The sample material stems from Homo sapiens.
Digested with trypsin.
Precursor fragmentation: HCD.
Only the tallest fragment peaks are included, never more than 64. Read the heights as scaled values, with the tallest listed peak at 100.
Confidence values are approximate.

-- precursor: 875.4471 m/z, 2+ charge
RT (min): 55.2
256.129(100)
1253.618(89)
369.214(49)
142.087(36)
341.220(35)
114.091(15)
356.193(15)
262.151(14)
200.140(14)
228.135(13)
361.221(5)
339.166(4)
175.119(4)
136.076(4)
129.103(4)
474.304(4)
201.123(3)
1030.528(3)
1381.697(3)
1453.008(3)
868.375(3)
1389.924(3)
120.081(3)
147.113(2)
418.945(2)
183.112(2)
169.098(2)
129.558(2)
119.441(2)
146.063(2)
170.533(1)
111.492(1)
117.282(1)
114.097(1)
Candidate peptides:
- (ac)-VNLQPFNYEEIVSR, near certain
Modifications: acetylation on the N-terminus
Formula: C79H120N20O25
Calculated mass: 1748.8733 Da
Explained intensity: 87%
Backbone bonds with an ion: 8 of 13
Taxon: Homo sapiens
Observed mass: 1748.880 Da
Stretches of unproven order: P5-E10
Marked peaks: 114.09 [a1], 120.08 [F immonium], 136.08 [Y immonium], 142.09 [b1], 175.12 [y1], 228.14 [a2], 256.13 [b2], 262.15 [y2], 341.22 [a3], 356.19 [internal-NLQ], 361.22 [y3], 369.21 [b3], 474.30 [y4], 1253.62 [y10]